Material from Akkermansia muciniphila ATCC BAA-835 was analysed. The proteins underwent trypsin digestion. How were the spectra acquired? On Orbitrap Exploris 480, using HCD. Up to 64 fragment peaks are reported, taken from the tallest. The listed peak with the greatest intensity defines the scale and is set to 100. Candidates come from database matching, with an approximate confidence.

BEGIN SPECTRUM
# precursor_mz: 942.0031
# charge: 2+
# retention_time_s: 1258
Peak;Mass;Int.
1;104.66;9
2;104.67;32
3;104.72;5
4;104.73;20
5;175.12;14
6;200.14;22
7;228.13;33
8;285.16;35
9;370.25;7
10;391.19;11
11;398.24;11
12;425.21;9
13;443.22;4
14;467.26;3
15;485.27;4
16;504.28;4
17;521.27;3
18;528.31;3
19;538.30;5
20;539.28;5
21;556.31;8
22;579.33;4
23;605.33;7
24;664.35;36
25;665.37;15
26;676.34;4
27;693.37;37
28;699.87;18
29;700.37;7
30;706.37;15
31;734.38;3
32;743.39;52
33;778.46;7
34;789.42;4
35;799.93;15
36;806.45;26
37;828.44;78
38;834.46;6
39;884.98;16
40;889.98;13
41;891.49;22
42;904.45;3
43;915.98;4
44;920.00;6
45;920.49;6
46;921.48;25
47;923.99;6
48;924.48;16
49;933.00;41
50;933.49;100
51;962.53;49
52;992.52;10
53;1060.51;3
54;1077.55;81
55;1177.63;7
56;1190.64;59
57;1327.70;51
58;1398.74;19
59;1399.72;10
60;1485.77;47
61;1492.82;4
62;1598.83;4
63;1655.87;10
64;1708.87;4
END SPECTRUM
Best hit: NIGISAHIDAGKTTLSER, 99%
Mods: none | Formula: C79H135N25O28 | Precursor error: +0.4 ppm | Share of listed intensity explained: 86% | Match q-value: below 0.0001 | Protein's organism: Akkermansia muciniphila
Labelled peaks:
- y1, 175.12
- y3, 391.19
- y4, 504.28
- y5, 605.33
- y6, 706.37
- y7, 834.46
- y8, 891.49
- y9, 962.53
- y10, 1077.55
- y10 2+, 539.28
- y11, 1190.64
- y12, 1327.70
- y12 2+, 664.35
- y13, 1398.74
- y13 2+, 699.87
- y14, 1485.77
- y14 2+, 743.39
- y15 2+, 799.93
- y16, 1655.87
- y16 2+, 828.44
- y17 2+, 884.98
- b2, 228.13
- b3, 285.16
- b4, 398.24
- b5, 485.27
- b6, 556.31
- b7, 693.37
- b8, 806.45
- b9, 921.48
- b10, 992.52
- b12, 1177.63
- b15, 1492.82
- b17, 1708.87
- y14-H2O 2+, 734.38
- b5-H2O, 467.26
- b6-H2O, 538.30
- b7-NH3, 676.34
- b8-NH3, 789.42
- b9-NH3, 904.45
- a2, 200.14
- a4, 370.25
- a6, 528.31
- a7, 665.37
- a8, 778.46
- p-H2O 2+, 933.00
- p-NH3 2+, 933.49